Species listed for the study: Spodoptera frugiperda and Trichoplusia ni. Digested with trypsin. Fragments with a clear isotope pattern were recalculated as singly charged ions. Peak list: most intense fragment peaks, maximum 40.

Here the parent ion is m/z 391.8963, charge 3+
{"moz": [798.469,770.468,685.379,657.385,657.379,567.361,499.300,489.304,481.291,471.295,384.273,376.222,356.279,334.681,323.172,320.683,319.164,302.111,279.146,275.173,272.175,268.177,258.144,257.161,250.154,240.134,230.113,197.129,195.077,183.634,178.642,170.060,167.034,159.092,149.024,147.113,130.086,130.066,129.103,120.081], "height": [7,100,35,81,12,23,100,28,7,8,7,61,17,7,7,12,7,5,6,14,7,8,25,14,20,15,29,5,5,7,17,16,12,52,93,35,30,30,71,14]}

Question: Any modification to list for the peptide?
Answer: None.

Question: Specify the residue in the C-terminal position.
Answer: Lysine [K].

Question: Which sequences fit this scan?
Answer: RKVDWLTQK [99%]

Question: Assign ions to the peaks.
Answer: 147.113 y1, 275.173 y2, 376.222 y3, 489.304 y4, 384.273 b3, 499.300 b4, 250.154 b4++, 685.379 b5, 798.469 b6, 129.103 y1-H2O, 130.086 y1-NH3, 257.161 y2-H2O, 258.144 y2-NH3, 471.295 y4-H2O, 657.379 y5-H2O, 268.177 b2-NH3, 183.634 b3-H2O++, 481.291 b4-H2O, 334.681 b5-NH3++, 356.279 a3, 657.385 a5, 770.468 a6, 230.113 int TQ, 159.092 W immonium

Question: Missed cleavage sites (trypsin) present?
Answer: Missed cleavages: 2; C-terminal to R1 and K2.

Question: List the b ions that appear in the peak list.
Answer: b3, b4, b5 and b6.

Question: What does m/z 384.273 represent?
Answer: What appears at m/z 384.273 is b3, namely the first 3 residues (RKV), charge 1+.